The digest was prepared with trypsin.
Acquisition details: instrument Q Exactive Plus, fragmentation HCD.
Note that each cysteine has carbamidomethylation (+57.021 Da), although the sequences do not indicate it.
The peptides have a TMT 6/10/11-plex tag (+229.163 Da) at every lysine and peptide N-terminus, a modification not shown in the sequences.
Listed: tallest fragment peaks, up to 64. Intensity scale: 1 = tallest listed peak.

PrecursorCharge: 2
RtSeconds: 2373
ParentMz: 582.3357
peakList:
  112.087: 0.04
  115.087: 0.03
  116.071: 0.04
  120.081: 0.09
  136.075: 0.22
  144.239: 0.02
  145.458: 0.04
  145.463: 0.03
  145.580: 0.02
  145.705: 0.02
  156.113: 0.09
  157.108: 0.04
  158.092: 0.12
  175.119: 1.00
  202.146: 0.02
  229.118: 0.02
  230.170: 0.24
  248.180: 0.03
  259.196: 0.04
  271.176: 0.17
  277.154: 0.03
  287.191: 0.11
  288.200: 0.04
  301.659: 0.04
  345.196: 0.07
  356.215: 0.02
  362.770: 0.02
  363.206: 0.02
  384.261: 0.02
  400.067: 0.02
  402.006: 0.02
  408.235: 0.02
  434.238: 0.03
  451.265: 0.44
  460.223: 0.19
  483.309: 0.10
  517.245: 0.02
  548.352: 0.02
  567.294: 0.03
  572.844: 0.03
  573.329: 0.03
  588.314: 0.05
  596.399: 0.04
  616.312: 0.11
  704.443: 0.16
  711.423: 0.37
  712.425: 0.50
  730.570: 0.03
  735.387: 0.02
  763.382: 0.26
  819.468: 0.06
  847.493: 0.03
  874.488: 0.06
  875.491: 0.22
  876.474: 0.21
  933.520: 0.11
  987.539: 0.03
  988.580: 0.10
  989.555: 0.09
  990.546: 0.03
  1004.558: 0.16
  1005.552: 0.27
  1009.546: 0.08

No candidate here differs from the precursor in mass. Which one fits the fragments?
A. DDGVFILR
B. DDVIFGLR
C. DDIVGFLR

A, that is, DDGVFILR.

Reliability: secure, 99%
Ions assigned: 175.119 [y1], 288.200 [y2], 548.352 [y4], 704.443 [y6], 819.468 [y7], 345.196 [b1], 460.223 [b2], 517.245 [b3], 616.312 [b4], 763.382 [b5], 989.555 [b7], 157.108 [y1-18], 158.092 [y1-17], 271.176 [y2-17], 384.261 [y3-17], 588.314 [a4], 735.387 [a5], 573.329 [precursor-18^2], 112.087 [imm R-17], 120.081 [imm F], 230.170 [whole tag]